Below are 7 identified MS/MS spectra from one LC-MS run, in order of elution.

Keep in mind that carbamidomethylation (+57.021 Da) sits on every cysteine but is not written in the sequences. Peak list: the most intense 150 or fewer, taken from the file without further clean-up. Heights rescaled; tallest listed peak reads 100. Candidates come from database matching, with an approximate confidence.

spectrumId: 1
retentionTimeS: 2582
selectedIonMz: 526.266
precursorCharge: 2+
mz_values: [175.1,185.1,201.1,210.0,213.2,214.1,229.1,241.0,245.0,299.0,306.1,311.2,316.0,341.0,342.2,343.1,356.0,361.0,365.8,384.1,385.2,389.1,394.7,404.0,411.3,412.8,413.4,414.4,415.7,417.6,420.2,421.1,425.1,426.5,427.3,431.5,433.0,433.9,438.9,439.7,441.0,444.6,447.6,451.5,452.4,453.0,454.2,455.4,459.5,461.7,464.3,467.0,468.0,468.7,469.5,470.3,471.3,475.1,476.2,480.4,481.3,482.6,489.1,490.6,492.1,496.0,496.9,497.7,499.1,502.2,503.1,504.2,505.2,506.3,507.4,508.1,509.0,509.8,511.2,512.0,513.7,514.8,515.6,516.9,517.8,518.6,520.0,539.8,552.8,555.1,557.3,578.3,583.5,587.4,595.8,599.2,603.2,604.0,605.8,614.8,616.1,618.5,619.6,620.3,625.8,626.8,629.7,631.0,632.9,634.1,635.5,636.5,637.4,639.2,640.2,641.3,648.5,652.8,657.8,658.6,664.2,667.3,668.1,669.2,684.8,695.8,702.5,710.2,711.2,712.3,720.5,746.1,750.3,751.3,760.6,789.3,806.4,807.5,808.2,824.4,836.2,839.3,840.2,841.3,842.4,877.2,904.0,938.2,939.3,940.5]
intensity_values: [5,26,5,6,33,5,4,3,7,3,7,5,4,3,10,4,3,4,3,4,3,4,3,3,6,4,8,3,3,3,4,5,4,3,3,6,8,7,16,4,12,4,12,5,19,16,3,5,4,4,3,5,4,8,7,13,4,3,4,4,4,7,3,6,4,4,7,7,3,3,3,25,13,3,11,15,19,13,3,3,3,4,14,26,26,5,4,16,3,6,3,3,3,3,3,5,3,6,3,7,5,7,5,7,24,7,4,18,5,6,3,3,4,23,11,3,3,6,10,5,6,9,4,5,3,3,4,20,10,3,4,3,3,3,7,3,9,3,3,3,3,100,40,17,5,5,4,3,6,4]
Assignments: 175.1 [y(1)]; 185.1 [a(2)]; 213.2 [b(2)]; 306.1 [y(2)]; 342.2 [b(3)]; 453.0 [y(3)]; 454.2 [y(3) isotope]; 599.2 [b(6)]; 639.2 [y(5)]; 640.2 [y(5) isotope]; 710.2 [y(6)]; 711.2 [y(6) isotope]; 839.3 [y(7)]; 840.2 [y(7) isotope]; 877.2 [b(8)]
Peptide call: IVEADAFMR (secure, 99%)
Theoretical neutral mass: 1050.5168 Da | Precursor neutral mass: 1050.517 Da

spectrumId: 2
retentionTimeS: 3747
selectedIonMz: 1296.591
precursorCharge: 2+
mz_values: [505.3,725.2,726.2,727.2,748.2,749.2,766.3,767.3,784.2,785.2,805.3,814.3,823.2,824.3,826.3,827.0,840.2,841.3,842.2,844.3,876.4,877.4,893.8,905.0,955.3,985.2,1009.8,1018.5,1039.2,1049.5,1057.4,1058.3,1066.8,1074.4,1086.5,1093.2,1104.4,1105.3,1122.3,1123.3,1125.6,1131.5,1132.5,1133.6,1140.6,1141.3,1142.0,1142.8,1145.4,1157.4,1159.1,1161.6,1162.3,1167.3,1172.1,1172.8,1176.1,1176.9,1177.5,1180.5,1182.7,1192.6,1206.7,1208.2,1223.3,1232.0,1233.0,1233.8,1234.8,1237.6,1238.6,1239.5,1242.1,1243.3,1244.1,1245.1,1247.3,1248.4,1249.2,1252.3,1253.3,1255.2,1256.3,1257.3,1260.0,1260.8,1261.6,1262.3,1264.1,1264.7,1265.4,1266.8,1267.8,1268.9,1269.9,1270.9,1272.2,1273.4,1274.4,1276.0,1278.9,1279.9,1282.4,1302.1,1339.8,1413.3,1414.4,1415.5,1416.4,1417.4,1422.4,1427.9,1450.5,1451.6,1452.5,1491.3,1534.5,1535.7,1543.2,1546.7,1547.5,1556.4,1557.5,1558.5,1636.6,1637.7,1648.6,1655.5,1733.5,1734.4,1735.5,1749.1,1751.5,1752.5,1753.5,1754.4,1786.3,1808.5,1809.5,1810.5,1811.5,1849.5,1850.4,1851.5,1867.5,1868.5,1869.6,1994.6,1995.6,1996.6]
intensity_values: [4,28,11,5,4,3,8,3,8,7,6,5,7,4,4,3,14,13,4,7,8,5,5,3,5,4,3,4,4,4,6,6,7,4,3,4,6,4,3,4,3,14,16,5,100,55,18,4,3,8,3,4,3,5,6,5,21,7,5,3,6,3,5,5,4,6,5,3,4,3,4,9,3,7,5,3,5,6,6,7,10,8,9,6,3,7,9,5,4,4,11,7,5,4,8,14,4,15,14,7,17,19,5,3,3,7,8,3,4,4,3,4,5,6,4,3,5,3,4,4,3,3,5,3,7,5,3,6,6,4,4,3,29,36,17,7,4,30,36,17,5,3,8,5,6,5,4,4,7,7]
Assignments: 725.2 [y(7)]; 726.2 [y(7) isotope]; 766.3 [b(8)-H2O]; 767.3 [b(8)-H2O isotope]; 784.2 [b(8)]; 840.2 [y(8)]; 876.4 [y(17)++]; 955.3 [y(9)]; 1074.4 [b(12)-H2O]; 1131.5 [y(22)-H2O++]; 1140.6 [y(22)++]; 1141.3 [y(10)]; 1176.1 [y(23)++]; 1255.2 [y(11)]; 1451.6 [b(16)]; 1452.5 [b(16) isotope]; 1557.5 [y(15)]; 1558.5 [y(15) isotope]; 1636.6 [y(16)-H2O]; 1751.5 [y(17)]; 1752.5 [b(18)]; 1753.5 [b(18) isotope]; 1808.5 [y(18)]; 1809.5 [y(18) isotope]; 1867.5 [b(19)]; 1868.5 [b(19) isotope]
Peptide call: AGLAPSTWGPPGSGTNWDDGYGTTAR (secure, 99%)
Theoretical neutral mass: 2591.1677 Da | Precursor neutral mass: 2591.167 Da

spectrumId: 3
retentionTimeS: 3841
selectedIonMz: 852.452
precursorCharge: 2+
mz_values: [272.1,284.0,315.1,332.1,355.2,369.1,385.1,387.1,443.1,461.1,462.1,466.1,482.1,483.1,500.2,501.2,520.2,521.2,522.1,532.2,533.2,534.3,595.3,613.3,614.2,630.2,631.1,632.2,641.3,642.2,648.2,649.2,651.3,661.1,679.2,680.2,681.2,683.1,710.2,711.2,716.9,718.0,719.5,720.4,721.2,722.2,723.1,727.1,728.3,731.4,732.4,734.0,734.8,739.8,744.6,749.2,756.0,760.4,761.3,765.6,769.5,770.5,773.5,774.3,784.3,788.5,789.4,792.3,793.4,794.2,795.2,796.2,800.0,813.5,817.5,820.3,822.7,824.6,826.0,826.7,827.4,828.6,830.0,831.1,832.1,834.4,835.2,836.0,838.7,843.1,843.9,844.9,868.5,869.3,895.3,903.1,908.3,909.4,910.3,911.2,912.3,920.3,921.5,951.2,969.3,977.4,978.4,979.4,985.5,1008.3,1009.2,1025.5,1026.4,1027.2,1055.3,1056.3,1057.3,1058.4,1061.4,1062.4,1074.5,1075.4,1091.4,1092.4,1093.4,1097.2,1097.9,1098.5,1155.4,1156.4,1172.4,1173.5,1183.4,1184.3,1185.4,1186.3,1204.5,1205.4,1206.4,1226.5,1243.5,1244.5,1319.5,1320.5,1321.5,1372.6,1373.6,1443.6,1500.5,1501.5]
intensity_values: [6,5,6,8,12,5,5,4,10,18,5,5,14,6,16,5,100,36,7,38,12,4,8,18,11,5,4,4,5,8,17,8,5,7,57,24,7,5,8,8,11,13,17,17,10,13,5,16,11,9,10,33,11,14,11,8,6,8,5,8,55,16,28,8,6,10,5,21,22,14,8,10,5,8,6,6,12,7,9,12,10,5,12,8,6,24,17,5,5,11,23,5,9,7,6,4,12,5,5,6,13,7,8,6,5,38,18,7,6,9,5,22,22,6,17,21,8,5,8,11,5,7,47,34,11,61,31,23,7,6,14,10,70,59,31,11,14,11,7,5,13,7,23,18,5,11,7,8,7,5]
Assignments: 272.1 [b(3)]; 315.1 [y(3)-NH3]; 332.1 [y(3)]; 385.1 [b(4)]; 443.1 [y(4)-H2O]; 461.1 [y(4)]; 462.1 [y(4) isotope]; 482.1 [b(5)-H2O]; 483.1 [b(5)-H2O isotope]; 500.2 [b(5)]; 501.2 [b(5) isotope]; 532.2 [y(5)]; 533.2 [y(5) isotope]; 595.3 [b(6)-H2O]; 613.3 [b(6)]; 679.2 [y(6)]; 680.2 [y(6) isotope]; 710.2 [b(7)-NH3]; 716.9 [y(13)++]; 773.5 [y(14)++]; 784.3 [b(8)]; 792.3 [y(7)]; 895.3 [b(9)-NH3]; 912.3 [b(9)]; 977.4 [y(9)]; 978.4 [y(9) isotope]; 1025.5 [b(10)]; 1074.5 [y(10)-NH3]; 1091.4 [y(10)]; 1092.4 [y(10) isotope]; 1172.4 [b(11)]; 1173.5 [b(11) isotope]; 1204.5 [y(11)]; 1205.4 [y(11) isotope]; 1226.5 [b(12)-NH3]; 1243.5 [b(12)]; 1244.5 [b(12) isotope]; 1319.5 [y(12)]; 1320.5 [y(12) isotope]; 1372.6 [b(13)]; 1373.6 [b(13) isotope]
Peptide call: SALLDINGQIFAEQGK (secure, 99%)
Theoretical neutral mass: 1702.8890 Da | Precursor neutral mass: 1702.889 Da

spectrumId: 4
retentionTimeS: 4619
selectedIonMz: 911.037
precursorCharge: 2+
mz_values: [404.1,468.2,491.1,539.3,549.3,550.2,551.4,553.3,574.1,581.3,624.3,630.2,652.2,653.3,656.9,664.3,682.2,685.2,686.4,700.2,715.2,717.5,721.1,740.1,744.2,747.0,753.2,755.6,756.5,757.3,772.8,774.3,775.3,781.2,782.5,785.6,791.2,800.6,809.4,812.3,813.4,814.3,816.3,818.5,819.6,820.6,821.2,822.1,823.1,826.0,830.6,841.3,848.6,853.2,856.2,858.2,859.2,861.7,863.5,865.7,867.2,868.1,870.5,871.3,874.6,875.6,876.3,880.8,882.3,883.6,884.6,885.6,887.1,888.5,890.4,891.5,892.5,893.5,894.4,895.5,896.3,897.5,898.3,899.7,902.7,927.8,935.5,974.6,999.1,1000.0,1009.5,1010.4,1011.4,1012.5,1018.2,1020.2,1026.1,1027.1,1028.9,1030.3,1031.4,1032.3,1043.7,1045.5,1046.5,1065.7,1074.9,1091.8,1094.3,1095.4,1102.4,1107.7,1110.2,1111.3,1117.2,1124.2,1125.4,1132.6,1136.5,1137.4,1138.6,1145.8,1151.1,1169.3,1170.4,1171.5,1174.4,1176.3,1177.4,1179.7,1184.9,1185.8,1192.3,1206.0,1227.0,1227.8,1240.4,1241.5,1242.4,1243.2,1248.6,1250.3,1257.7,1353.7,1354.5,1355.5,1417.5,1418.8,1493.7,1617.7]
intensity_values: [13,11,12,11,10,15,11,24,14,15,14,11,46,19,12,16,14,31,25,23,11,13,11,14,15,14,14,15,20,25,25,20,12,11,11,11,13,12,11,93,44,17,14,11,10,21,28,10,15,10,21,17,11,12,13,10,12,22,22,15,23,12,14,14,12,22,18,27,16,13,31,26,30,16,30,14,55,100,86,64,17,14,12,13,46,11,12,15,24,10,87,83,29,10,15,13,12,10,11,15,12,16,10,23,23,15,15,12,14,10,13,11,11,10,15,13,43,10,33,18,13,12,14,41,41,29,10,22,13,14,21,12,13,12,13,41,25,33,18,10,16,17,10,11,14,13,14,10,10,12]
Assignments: 404.1 [y(4)]; 468.2 [b(5)]; 553.3 [a(6)]; 581.3 [b(6)]; 624.3 [a(7)]; 652.2 [b(7)]; 653.3 [b(7) isotope]; 685.2 [y(7)]; 812.3 [b(8)]; 813.4 [b(8) isotope]; 902.7 [parent-NH3++]; 1009.5 [y(10)]; 1136.5 [b(11)]; 1137.4 [b(11) isotope]; 1169.3 [y(11)]; 1240.4 [y(12)]; 1353.7 [y(13)]
Peptide call: VVLGVLACPNLPLASIGK (probable, 90%)
Theoretical neutral mass: 1820.0594 Da | Precursor neutral mass: 1820.059 Da

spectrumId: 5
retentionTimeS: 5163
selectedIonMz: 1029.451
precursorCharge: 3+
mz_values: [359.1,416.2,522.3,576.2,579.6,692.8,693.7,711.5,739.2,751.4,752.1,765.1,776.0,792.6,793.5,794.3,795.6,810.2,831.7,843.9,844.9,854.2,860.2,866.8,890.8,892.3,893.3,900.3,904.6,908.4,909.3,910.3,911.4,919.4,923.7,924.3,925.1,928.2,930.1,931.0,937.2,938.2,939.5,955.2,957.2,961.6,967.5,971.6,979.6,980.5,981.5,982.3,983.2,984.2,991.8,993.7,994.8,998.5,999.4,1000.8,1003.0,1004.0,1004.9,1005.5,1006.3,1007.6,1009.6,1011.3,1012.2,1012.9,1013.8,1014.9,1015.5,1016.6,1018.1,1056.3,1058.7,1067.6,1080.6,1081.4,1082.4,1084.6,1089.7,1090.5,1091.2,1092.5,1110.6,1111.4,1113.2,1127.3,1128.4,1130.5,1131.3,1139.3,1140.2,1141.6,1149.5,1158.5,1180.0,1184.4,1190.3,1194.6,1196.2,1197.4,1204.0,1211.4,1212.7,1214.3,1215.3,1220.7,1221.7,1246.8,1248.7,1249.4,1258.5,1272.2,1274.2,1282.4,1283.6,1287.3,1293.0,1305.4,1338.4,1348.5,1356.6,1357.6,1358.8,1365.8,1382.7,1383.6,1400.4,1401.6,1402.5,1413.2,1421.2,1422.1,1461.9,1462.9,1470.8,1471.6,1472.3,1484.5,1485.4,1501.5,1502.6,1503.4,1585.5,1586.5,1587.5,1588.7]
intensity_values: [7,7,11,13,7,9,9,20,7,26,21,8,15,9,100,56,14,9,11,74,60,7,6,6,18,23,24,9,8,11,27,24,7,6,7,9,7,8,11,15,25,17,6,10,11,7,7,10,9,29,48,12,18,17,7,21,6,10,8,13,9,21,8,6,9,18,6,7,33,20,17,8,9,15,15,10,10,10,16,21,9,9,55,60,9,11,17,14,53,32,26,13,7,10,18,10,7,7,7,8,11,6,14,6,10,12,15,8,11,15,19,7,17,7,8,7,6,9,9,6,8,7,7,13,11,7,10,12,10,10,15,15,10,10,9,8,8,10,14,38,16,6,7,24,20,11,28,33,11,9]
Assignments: 359.1 [y(3)]; 522.3 [y(4)]; 576.2 [b(5)]; 751.4 [b(13)++]; 793.5 [y(12)++]; 810.2 [b(7)]; 843.9 [y(13)++]; 909.3 [b(8)]; 980.5 [y(15)++]; 1056.3 [b(9)]; 1089.7 [y(17)++]; 1127.3 [b(10)]; 1128.4 [b(10) isotope]; 1139.3 [y(8)-H2O or y(18)++]; 1214.3 [b(11)]; 1220.7 [y(19)++]; 1400.4 [b(12)]; 1401.6 [b(12) isotope]; 1421.2 [b(23)++]; 1484.5 [b(13)-NH3]; 1485.4 [b(13)-NH3 isotope]; 1501.5 [b(13)]; 1502.6 [b(13) isotope]; 1585.5 [y(12)]; 1586.5 [y(12) isotope]
Peptide call: EAFNNAYVFASWTPDTDCCEWYLVK (probable, 90%)
Theoretical neutral mass: 3085.3262 Da | Precursor neutral mass: 3085.331 Da

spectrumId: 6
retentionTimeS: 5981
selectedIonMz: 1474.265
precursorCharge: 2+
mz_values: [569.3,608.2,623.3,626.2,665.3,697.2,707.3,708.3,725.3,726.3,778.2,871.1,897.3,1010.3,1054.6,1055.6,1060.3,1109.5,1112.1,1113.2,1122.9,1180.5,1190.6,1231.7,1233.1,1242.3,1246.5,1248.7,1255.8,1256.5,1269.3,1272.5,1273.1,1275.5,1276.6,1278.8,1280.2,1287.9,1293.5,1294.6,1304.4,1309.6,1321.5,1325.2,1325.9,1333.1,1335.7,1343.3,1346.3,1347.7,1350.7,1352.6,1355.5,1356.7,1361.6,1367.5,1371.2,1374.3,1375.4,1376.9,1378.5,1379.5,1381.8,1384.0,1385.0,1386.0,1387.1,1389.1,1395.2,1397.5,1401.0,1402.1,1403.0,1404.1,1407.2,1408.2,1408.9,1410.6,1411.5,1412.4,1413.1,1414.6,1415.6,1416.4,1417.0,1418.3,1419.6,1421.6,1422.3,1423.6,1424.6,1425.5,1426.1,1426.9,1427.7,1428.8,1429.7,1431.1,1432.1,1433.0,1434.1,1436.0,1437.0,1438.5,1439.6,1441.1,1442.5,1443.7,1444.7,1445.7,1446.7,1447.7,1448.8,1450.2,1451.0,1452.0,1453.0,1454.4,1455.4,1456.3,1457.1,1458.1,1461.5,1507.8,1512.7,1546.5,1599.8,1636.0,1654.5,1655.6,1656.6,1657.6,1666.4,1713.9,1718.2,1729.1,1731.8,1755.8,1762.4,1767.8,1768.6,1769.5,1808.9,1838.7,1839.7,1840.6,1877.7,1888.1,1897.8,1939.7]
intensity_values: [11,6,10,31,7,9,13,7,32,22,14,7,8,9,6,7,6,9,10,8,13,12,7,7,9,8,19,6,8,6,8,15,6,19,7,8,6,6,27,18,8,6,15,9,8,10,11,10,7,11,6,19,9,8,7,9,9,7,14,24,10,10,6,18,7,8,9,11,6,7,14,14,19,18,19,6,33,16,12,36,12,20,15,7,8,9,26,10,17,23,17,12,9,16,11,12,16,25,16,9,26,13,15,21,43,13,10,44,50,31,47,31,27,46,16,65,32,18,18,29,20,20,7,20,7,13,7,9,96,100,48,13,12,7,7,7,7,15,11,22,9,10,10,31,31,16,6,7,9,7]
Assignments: 608.2 [b(6)-H2O]; 626.2 [b(6)]; 665.3 [y(6)]; 697.2 [a(7)]; 707.3 [b(7)-H2O]; 708.3 [b(7)-H2O isotope]; 725.3 [b(7)]; 778.2 [y(7)]; 1010.3 [b(10)]; 1109.5 [b(11)]; 1112.1 [y(21)++]; 1180.5 [b(12)]; 1275.5 [b(13)-H2O]; 1276.6 [b(13)-H2O isotope]; 1293.5 [b(13)]; 1294.6 [b(13) isotope]; 1410.6 [y(13)]; 1411.5 [y(13) isotope]; 1654.5 [y(15)]; 1655.6 [y(15) isotope]; 1767.8 [y(16)]; 1768.6 [y(16) isotope]; 1838.7 [y(17)]; 1839.7 [y(17) isotope]
Peptide call: VPSWVGVPTSVALPFGAFEEVLSYGPNK (probable, 90%)
Theoretical neutral mass: 2946.5167 Da | Precursor neutral mass: 2946.515 Da

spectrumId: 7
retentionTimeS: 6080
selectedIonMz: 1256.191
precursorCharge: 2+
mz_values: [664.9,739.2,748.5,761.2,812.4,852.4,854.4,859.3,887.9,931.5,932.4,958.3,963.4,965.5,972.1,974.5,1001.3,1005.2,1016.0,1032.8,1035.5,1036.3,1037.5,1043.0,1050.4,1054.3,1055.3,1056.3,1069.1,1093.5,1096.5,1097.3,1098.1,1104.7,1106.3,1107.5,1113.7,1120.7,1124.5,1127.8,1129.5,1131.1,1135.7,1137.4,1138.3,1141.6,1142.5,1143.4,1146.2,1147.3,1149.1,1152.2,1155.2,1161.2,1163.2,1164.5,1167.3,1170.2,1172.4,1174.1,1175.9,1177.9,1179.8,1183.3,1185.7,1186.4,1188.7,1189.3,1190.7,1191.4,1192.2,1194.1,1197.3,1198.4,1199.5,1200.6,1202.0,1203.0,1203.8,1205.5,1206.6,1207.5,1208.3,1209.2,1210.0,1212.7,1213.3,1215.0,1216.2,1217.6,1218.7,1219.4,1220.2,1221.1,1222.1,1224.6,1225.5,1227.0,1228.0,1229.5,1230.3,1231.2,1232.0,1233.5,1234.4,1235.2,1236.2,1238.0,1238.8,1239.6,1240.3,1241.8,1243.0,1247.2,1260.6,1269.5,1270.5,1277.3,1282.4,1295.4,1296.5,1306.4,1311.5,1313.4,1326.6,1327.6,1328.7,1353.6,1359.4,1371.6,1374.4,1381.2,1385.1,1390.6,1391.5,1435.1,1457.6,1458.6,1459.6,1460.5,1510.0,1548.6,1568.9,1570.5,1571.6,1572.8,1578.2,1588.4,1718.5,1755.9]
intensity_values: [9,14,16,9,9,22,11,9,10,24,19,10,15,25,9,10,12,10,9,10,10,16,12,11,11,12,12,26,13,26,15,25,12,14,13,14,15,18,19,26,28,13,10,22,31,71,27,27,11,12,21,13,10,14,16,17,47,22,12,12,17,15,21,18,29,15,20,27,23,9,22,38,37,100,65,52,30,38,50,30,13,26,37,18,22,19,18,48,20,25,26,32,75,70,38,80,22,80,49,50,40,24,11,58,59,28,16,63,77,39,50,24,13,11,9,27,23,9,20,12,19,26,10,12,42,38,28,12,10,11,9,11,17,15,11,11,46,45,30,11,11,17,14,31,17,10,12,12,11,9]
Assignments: 739.2 [b(8)-H2O]; 761.2 [y(7)]; 931.5 [y(9)]; 1054.3 [b(11)]; 1141.6 [y(11)]; 1142.5 [y(11) isotope]; 1198.4 [y(12)]; 1199.5 [y(12) isotope]; 1247.2 [parent-H2O++]; 1269.5 [y(13)]; 1270.5 [y(13) isotope]; 1326.6 [y(14)]; 1327.6 [y(14) isotope]; 1457.6 [y(15)]; 1458.6 [y(15) isotope]
Peptide call: ASIGPETTALIMGAGPIGLVTMLAAR (probable, 90%)
Theoretical neutral mass: 2510.3601 Da | Precursor neutral mass: 2510.367 Da

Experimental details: The digesting enzyme was trypsin. The fragmentation method was CID. Low-resolution MS/MS; allow 0.5 m/z on fragment masses.